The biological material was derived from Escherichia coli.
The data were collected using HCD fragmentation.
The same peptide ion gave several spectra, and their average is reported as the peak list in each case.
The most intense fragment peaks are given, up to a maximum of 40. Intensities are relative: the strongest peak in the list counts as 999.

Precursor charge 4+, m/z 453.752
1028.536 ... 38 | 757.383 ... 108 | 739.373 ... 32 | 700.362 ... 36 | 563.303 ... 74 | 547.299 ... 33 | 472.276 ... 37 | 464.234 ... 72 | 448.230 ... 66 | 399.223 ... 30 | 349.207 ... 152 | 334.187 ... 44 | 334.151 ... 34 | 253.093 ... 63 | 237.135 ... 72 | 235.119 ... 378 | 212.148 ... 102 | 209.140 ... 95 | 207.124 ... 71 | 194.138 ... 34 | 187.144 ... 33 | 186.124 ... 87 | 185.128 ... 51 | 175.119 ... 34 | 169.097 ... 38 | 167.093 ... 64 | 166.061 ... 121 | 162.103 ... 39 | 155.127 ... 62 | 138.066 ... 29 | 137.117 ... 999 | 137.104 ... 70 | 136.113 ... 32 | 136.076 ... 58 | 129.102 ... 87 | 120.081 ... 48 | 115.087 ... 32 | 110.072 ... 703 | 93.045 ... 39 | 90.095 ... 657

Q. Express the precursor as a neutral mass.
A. Evaluating 4 × (m/z − 1.00728) gives 1810.979 Da.

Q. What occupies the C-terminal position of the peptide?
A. K, that is, lysine.

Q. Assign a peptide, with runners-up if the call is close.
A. TK[Label:13C(6)15N(2)]PHVNVGTIGHVDHGK[Label:13C(6)15N(2)]
Reliability: confident, 99%

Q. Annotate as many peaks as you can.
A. 137.12 y1-H2O+ | 110.07 imm(H) | 349.21 y3+ | 757.38 y7+ | 212.15 y2+ | 563.30 y5+ | 464.23 y4+ | 448.23 int. PHVN | 155.13 y1+ | 334.19 int. PHV | 1028.54 y10+ | 472.28 b4+ | 700.36 y6+ | 194.14 y2-H2O+ | 547.30 int. PHVNV

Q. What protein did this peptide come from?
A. Elongation factor Tu 2 (tufB, P0CE48), residues 9 to 25 (not unique: other genes encoding it, 1).

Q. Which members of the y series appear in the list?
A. y1, y2, y3, y4, y5, y6, y7 and y10.

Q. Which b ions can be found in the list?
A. b4.

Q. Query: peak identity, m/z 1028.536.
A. m/z 1028.536 is y10+: the last 10 residues (GTIGHVDHGK), charge 1+.